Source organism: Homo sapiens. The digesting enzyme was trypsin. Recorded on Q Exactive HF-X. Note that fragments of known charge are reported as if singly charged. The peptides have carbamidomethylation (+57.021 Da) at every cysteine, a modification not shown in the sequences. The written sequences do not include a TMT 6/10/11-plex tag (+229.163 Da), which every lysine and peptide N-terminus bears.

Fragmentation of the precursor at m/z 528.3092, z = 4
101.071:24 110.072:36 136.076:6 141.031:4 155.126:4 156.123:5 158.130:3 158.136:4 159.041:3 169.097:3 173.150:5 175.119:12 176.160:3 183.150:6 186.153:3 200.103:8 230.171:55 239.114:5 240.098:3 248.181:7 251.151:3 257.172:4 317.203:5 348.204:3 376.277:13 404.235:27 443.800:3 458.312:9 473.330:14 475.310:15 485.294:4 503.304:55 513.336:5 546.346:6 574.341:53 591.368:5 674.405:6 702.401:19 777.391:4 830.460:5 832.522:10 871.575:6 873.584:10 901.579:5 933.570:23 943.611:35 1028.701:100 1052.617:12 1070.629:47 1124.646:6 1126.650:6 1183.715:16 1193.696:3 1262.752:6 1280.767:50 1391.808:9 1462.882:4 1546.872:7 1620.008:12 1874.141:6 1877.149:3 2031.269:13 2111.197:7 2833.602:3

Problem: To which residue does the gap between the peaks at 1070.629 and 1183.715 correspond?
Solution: Difference 113.086, in line with leucine or isoleucine (L/I) (residue mass 113.084).

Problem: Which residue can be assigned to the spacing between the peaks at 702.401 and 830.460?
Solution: The spacing of 128.059 matches glutamine (Q), whose residue mass is 128.059.

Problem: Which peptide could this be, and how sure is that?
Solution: {"SSVAQQPLHTAQKTR": "99%"}

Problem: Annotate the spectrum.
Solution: y1 +R 175.119; y5 832.522; y6 +T 933.570; y7 +H 1070.629; y8 +L 1183.715; y9 +P 1280.767; b1 +S 317.203; b2 +S 404.235; b3 +V 503.304; b4 +A 574.341; b5 +Q 702.401; b6 +Q 830.460; y7-18 1052.617; y9-18 1262.752; y10-17 1391.808; b3-18 485.294; a3 475.310; a4 546.346; a5 674.405; internal AQ 200.103; internal HT 239.114; internal LH 251.151; internal PLH 348.204; imm. Q 101.071; imm. H 110.072; intact tag 230.171

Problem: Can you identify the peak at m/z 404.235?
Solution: m/z 404.235 is due to b2, that is, the first 2 residues (SS), charge 1+.